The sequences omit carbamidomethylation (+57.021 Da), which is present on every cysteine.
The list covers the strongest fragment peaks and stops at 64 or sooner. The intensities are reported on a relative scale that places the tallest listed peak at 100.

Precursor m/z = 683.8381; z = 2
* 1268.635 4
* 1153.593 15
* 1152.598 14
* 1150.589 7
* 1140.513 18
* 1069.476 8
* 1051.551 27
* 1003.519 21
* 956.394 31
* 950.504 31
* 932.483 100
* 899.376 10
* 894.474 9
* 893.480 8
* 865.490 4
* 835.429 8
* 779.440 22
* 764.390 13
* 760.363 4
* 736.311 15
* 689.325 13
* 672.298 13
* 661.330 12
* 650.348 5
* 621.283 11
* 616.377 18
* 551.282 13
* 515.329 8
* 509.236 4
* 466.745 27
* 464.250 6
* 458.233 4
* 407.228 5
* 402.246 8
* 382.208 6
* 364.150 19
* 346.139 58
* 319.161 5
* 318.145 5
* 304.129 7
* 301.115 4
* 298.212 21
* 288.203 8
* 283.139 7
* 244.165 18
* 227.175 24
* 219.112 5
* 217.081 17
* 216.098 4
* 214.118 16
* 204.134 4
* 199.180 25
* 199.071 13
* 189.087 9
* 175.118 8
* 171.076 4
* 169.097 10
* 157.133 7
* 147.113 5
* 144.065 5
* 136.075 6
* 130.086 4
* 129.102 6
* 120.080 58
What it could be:
#1 DTFAPANVSGYPK (99%)
Modifications: none
Elemental formula: C62H91N15O20
Theoretical neutral mass: 1365.6565 Da
Precursor error: +3.8 ppm
Backbone bonds with an ion: 11 of 12
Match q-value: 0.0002
Source protein: Endonuclease/exonuclease/phosphatase (Fjoh_0074, A5FNW0)
Protein positions: 230-242
Stretches of unproven order: D1-T2
Peaks accounted for: F immonium (120.08) | y1-H2O (129.10) | y1-NH3 (130.09) | Y immonium (136.08) | y1 (147.11) | AP internal (169.10) | a2 (189.09) | b2-H2O (199.07) | NV internal (214.12) | b2 (217.08) | FA internal (219.11) | y2 (244.17) | PAN internal (283.14) | GYP internal (318.15) | b3-H2O (346.14) | b3 (364.15) | PANV internal (382.21) | y3 (407.23) | y9-NH3++ (458.23) | y4 (464.25) | y9++ (466.75) | y5 (551.28) | y6 (650.35) | y7 (764.39) | y8 (835.43) | y9 (932.48) | y10 (1003.52) | y11 (1150.59)
Probable co-eluting peptide: LIALGYDSGSADGK (2+), giving y2 (204.13) | b2 (227.18) | b3 (298.21) | y3 (319.16) | y7 (621.28) | y8 (736.31) | y9 (899.38) | y10 (956.39) | y11 (1069.48) | y12 (1140.51)

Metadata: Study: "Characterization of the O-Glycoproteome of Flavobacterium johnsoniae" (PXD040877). The analysed material came from Flavobacterium johnsoniae UW101. The protease used was trypsin. Instrument | Orbitrap Fusion Lumos.